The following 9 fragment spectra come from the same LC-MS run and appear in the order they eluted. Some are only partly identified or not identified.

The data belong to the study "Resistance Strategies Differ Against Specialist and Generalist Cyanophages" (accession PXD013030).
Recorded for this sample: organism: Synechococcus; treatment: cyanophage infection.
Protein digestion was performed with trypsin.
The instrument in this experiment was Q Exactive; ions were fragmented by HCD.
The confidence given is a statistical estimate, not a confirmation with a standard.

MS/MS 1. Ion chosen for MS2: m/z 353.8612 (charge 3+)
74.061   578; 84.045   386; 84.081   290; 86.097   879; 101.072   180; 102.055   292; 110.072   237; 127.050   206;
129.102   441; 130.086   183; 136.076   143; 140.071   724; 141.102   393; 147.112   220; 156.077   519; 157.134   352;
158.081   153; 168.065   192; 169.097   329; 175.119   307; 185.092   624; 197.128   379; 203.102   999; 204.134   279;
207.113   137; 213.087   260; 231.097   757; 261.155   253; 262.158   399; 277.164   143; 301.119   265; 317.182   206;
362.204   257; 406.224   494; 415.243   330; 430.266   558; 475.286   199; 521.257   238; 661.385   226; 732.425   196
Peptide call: ETPATEVK[+57.0215]K
Est. probability: 45%
Next best: ETPATE[+57.0215]VKK (30%)
These differ only in where the modification sits.
Marked peaks for the first candidate: [(74.061, "y1 2+"), (84.045, "imm(E-H2O)"), (84.081, "imm(K-NH3)"), (102.055, "a1"), (129.102, "y1-H2O"), (130.086, "y1-NH3"), (147.112, "y1"), (203.102, "a2"), (213.087, "b2-H2O"), (231.097, "b2"), (277.164, "y7 3+"), (415.243, "y7 2+"), (661.385, "y5"), (732.425, "y6")]

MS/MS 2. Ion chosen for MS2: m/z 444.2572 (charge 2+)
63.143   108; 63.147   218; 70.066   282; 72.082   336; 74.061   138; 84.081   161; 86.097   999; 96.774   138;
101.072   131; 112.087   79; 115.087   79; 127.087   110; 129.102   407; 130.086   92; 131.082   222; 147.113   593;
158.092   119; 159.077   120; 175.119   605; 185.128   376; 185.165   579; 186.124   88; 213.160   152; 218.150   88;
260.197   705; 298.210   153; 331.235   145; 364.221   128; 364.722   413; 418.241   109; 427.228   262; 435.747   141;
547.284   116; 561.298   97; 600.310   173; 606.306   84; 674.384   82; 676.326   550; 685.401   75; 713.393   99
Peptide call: [+57.0215]-RGESLIR
Est. probability: 15%
Next best: RGE[+57.0215]SLIR (10%); TGPRSTIR (5%)
Marked peaks for the first candidate: [(86.097, "imm(L/I)"), (112.087, "imm(R-NH3)"), (158.092, "y1-NH3"), (175.119, "y1"), (435.747, "precursor-NH3 2+"), (600.310, "b5"), (674.384, "y6"), (685.401, "a6"), (713.393, "b6")]

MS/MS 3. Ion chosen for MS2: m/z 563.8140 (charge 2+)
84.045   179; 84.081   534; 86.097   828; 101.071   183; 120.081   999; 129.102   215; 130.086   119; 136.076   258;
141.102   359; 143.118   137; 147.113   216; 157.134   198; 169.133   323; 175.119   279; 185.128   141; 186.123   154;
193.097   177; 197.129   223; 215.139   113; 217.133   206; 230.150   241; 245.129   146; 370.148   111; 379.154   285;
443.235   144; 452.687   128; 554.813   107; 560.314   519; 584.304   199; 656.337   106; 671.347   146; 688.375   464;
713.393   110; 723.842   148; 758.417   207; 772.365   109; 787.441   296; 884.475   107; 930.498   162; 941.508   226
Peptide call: K[+57.0215]GTVLNFYK
Est. probability: 20%
Next best: [+57.0215]-KGTVLNFYK (5%)
These differ only in where the modification sits.
Marked peaks for the first candidate: [(84.081, "imm(K-NH3)"), (86.097, "imm(L/I)"), (120.081, "imm(F)"), (129.102, "y1-H2O"), (130.086, "y1-NH3"), (136.076, "imm(Y)"), (147.113, "y1"), (554.813, "precursor-H2O 2+"), (884.475, "y7"), (941.508, "y8")]

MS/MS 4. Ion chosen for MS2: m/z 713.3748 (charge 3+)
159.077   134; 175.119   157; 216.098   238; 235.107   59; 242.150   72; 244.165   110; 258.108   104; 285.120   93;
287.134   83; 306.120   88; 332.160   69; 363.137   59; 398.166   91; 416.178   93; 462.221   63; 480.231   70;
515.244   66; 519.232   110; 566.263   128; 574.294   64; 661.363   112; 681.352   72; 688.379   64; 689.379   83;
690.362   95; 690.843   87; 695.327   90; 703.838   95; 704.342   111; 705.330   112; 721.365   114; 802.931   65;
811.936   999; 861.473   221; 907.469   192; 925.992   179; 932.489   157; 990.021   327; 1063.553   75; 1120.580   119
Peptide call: SAGAEVPFIRPSELSGHSAPK via the M+1 peak
Est. probability: 90%
Marked peaks: [(159.077, "b2"), (216.098, "b3"), (244.165, "y2"), (258.108, "internal GAE"), (287.134, "b4"), (398.166, "b5-H2O"), (416.178, "b5"), (515.244, "b6"), (802.931, "y15-H2O 2+"), (811.936, "y15 2+"), (861.473, "y16 2+"), (907.469, "y9-H2O"), (925.992, "y17 2+"), (990.021, "y19 2+")]

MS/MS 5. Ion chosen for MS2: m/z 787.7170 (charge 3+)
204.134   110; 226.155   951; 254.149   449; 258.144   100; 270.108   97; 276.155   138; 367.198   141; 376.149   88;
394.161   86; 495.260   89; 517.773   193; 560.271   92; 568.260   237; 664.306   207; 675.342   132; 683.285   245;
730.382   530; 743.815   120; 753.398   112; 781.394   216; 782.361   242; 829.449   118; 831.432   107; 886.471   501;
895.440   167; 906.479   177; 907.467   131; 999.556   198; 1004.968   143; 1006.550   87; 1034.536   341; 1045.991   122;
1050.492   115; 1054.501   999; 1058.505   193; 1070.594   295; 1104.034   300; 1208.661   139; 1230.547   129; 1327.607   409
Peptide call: [+57.0215]-PVVDRPANQPGDYLVDYEEK
Est. probability: 70%
Marked peaks: [(226.155, "a2"), (254.149, "b2"), (258.144, "y2-H2O"), (270.108, "internal PGD"), (276.155, "y2"), (517.773, "b9 2+"), (568.260, "y4"), (664.306, "y11 2+"), (683.285, "y5"), (781.394, "b14-H2O 2+"), (782.361, "y6"), (895.440, "y7"), (906.479, "b8"), (1004.968, "y17 2+"), (1034.536, "b9"), (1045.991, "y18-NH3 2+"), (1054.501, "y18 2+"), (1058.505, "y8"), (1104.034, "y19 2+"), (1230.547, "y10"), (1327.607, "y11")]

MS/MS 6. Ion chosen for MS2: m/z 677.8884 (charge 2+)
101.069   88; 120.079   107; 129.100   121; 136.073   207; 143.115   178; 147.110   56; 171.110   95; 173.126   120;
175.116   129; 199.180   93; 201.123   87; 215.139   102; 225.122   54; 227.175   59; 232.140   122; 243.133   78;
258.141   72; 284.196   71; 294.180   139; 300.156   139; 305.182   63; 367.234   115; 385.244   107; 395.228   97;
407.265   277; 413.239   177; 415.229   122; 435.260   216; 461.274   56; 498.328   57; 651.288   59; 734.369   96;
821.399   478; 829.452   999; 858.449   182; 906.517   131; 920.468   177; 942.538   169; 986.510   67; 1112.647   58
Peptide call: [+57.0215]-ILEGLQLQLDR
Est. probability: 20%
Next best: ILEGLQLQLD[+57.0215]R (15%)
These differ only in where the modification sits.
Marked peaks for the first candidate: [(101.069, "imm(Q)"), (143.115, "a1"), (171.110, "b1"), (175.116, "y1"), (284.196, "b2"), (385.244, "a3"), (395.228, "b3-H2O"), (413.239, "b3"), (942.538, "y8")]

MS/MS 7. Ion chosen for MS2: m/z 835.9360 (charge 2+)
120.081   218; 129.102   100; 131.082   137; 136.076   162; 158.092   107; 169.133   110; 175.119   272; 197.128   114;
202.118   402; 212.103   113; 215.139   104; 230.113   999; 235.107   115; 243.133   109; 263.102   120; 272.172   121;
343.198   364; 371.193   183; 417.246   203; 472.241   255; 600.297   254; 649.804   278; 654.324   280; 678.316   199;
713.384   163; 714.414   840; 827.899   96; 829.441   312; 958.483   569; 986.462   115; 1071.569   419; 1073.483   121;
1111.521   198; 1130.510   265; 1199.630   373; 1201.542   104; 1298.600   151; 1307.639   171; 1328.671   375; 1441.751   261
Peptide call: [+57.0215]-TALEQLEDPTVLER
Est. probability: 70%
Marked peaks: [(131.082, "a1"), (158.092, "y1-NH3"), (175.119, "y1"), (202.118, "a2"), (212.103, "b2-H2O"), (215.139, "internal LE-CO"), (230.113, "b2"), (243.133, "internal LE"), (343.198, "b3"), (371.193, "internal LEQ"), (417.246, "y3"), (472.241, "b4"), (600.297, "b5"), (713.384, "b6"), (714.414, "y6"), (829.441, "y7"), (958.483, "y8"), (1071.569, "y9"), (1199.630, "y10"), (1328.671, "y11"), (1441.751, "y12")]

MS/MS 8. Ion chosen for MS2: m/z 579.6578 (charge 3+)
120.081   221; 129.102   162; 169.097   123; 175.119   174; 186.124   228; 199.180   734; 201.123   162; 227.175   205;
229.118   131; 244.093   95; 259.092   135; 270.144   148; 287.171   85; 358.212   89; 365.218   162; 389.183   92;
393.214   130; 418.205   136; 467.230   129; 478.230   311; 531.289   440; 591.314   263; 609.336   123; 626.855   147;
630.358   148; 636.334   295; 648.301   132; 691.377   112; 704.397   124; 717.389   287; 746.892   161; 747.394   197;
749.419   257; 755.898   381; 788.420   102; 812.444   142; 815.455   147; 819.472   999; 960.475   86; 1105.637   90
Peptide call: IIEEFTK[+57.0215]PLSLSFR
Est. probability: 75%
Marked peaks: [(120.081, "imm(F)"), (175.119, "y1"), (199.180, "a2"), (201.123, "internal LS"), (227.175, "b2"), (259.092, "internal EE"), (287.171, "internal TK[+57.0215]"), (531.289, "internal FTK[+57.0215]P"), (609.336, "y5"), (626.855, "y10 2+"), (691.377, "y11 2+"), (746.892, "y12-H2O 2+"), (747.394, "y12-H2O 2+ M+1"), (755.898, "y12 2+"), (812.444, "y13 2+"), (819.472, "y7"), (1105.637, "y9")]

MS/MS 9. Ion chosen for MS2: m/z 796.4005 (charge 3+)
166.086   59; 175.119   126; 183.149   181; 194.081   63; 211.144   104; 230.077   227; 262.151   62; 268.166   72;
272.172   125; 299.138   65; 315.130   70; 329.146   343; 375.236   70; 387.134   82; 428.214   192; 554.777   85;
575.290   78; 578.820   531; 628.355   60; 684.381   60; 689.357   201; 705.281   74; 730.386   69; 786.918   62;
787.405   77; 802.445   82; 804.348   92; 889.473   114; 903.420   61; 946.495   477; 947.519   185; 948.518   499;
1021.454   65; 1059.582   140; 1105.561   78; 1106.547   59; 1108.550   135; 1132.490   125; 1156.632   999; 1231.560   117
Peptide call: [+57.0215]-GDVVFDQEGQVPLGSINEAISR
Est. probability: 60%
Next best: GD[+57.0215]VVFDQEGQVPLGSINEAISR (10%)
These differ only in where the modification sits.
Marked peaks for the first candidate: [(175.119, "y1"), (183.149, "internal PL-CO"), (211.144, "internal PL"), (230.077, "b2"), (262.151, "y2"), (268.166, "internal PLG"), (315.130, "internal QEG"), (329.146, "b3"), (375.236, "y3"), (428.214, "b4"), (578.820, "y11 2+"), (628.355, "y12 2+"), (689.357, "y6"), (802.445, "y7"), (889.473, "y8"), (946.495, "y9"), (1059.582, "y10"), (1132.490, "b10"), (1156.632, "y11"), (1231.560, "b11")]